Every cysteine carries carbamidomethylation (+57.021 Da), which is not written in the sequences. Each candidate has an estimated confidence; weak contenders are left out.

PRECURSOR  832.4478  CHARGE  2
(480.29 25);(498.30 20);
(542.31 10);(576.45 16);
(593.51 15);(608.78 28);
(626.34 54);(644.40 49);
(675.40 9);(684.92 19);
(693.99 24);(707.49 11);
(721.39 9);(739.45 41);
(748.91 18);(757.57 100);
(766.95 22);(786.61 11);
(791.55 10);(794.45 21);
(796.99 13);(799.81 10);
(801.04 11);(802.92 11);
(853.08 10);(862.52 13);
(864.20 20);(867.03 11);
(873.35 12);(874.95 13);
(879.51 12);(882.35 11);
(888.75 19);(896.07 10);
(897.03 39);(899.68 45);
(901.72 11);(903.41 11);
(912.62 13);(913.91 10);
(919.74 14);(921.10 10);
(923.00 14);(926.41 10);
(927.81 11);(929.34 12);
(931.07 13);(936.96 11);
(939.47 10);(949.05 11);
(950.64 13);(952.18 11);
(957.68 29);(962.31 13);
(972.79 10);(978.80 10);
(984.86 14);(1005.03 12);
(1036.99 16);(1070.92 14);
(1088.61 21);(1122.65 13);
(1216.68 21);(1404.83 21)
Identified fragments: 576.45 y5, 707.49 y6 +M, 1122.65 y10, 542.31 b5, 957.68 b9, 1088.61 b10 +M, 1216.68 b11 +K, 1404.83 b13 +ST
Sequence: DSLLISSQIMKSTQI (90%)
Modifications: none
Monoisotopic mass: 1662.8862 Da
Cleavages seen: 5 of 14
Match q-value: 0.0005
Species: Schizosaccharomyces pombe
Measured neutral mass: 1662.881 Da

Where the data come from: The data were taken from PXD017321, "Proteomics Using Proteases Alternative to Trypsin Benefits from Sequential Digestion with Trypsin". The biological source of the sample is Schizosaccharomyces pombe OY26. Experimental condition: strain: oy26; material: whole cell lysate; extract: in-gel digest with AspN. Protease used: Asp-N. Precursors were fragmented using CID; instrument: LTQ Orbitrap Elite. The fragment scans are low resolution (about ±0.5 m/z).